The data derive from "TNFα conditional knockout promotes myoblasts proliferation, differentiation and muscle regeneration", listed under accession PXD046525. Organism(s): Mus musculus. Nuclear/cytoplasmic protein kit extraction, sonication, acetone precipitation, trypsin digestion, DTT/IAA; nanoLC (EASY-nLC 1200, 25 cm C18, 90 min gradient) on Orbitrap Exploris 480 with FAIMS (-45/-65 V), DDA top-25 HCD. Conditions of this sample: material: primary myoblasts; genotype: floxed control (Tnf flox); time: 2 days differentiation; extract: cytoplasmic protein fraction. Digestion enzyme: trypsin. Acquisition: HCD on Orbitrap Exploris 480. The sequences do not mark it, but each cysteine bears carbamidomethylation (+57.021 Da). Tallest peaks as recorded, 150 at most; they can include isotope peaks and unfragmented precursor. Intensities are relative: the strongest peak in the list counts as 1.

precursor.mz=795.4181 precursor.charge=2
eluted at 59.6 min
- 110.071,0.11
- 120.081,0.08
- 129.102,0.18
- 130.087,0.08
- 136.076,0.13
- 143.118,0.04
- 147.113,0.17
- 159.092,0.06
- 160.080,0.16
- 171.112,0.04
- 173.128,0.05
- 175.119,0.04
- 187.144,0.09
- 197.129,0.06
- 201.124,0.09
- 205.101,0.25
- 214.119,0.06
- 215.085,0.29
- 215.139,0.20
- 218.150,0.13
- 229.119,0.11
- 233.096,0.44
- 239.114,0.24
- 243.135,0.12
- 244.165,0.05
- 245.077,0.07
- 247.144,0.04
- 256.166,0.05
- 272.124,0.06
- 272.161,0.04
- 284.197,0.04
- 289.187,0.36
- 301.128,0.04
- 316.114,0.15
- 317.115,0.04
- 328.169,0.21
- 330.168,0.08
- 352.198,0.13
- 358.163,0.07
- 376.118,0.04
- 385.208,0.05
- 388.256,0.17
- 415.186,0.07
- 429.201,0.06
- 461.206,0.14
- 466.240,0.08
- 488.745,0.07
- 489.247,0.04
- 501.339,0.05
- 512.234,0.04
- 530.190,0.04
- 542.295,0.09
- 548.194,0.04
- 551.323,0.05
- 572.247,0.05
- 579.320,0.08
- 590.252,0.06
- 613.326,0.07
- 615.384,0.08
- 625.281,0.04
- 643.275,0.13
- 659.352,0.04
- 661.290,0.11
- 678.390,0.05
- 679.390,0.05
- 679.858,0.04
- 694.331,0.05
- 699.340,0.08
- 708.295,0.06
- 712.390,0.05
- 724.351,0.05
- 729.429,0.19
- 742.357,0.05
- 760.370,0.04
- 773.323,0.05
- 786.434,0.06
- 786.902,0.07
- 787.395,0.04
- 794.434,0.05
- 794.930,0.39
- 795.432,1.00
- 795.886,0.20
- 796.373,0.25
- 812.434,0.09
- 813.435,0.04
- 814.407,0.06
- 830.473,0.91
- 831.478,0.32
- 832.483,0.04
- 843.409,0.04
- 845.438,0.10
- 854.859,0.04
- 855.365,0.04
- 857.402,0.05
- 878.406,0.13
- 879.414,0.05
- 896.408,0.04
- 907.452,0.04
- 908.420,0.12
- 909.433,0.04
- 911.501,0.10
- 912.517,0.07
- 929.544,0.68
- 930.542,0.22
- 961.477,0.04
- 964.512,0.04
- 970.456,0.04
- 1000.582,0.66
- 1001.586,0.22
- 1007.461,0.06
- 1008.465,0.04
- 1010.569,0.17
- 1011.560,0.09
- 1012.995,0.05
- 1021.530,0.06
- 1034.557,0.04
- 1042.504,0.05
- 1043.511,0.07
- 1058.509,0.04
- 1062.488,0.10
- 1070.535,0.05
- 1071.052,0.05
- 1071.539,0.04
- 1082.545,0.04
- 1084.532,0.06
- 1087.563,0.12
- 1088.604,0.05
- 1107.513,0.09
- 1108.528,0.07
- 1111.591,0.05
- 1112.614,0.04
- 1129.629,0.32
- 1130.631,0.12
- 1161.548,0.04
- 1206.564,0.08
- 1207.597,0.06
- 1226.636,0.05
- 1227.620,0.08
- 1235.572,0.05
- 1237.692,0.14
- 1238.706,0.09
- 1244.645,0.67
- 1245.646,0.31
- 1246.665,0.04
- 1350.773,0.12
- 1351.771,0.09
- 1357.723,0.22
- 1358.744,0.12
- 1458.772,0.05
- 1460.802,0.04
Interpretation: MTIDEAVTNNLVAAK (confident, 99%)
Elemental formula: C67H116N18O24S | Monoisotopic mass: 1588.8131 Da | Precursor mass error: +5.4 ppm | Protein: Microtubule-actin cross-linking factor 1, isoforms 1/2/3/4 (Macf1, Q9QXZ0) | Position in protein: 1827-1841 | Protein's organism: Mus musculus | Observed mass: 1588.822 Da
Ion assignments: 129.102: y1-H2O | 130.087: y1-NH3 | 143.118: internal AV-CO | 147.113: y1 | 171.112: internal AV | 187.144: internal TI-CO | 197.129: internal TI-H2O | 201.124: y2-NH3 | 205.101: a2 | 215.085: b2-H2O | 215.139: internal TI | 218.150: y2 | 229.119: internal ID | 233.096: b2 | 245.077: internal DE | 272.161: y3-NH3 | 284.197: internal LVA | 289.187: y3 | 316.114: internal DEA | 317.115: internal DEA iso1 | 328.169: b3-H2O | 330.168: internal TID | 358.163: internal IDE | 388.256: y4 | 415.186: internal DEAV | 429.201: internal IDEA | 461.206: b4 | 501.339: y5 | 572.247: b5-H2O | 590.252: b5 | 615.384: y6 | 643.275: b6-H2O | 661.290: b6 | 712.390: y7-NH3 | 729.429: y7 | 742.357: b7-H2O | 786.902: prec-NH3^2+ | 830.473: y8 | 831.478: y8 iso1 | 832.483: y8 iso2 | 912.517: y9-NH3 | 929.544: y9 | 930.542: y9 iso1 | 1000.582: y10 | 1001.586: y10 iso1 | 1112.614: y11-NH3 | 1129.629: y11 | 1130.631: y11 iso1 | 1226.636: y12-H2O | 1227.620: y12-NH3 | 1244.645: y12 | 1245.646: y12 iso1 | 1357.723: y13 | 1458.772: y14